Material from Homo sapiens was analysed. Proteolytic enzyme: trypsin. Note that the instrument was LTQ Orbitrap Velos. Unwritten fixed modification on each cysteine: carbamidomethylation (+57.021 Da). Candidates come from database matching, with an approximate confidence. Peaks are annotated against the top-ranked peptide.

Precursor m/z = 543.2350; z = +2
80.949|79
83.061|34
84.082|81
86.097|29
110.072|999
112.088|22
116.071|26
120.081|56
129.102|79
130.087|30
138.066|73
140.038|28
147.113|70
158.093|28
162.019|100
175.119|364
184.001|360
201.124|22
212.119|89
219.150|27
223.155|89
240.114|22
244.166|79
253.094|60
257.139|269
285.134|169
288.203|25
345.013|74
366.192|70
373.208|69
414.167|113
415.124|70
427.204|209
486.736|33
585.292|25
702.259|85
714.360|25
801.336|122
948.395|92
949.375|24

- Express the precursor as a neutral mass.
  From (m/z − 1.00728) × 2 we get 1084.455 Da.

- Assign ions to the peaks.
  175.119 y1 | 427.204 y3 | 702.259 y5 | 801.336 y6 | 948.395 y7 | 285.134 b2 | 158.093 y1-NH3 | 366.192 b3-H2O | 257.139 a2 | 253.094 internal-DH | 110.072 Imm-H | 112.088 Imm-R-NH3 | 120.081 Imm-F

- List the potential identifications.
  HFVCDHDR
Match confidence: 99%

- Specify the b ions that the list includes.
  b2.

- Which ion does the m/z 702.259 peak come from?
  m/z 702.259 is y5: the last 5 residues (CDHDR), charge 1+.

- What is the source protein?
  Prolow-density lipoprotein receptor-related protein 1 (LRP1, Q07954), residues 2834 to 2841.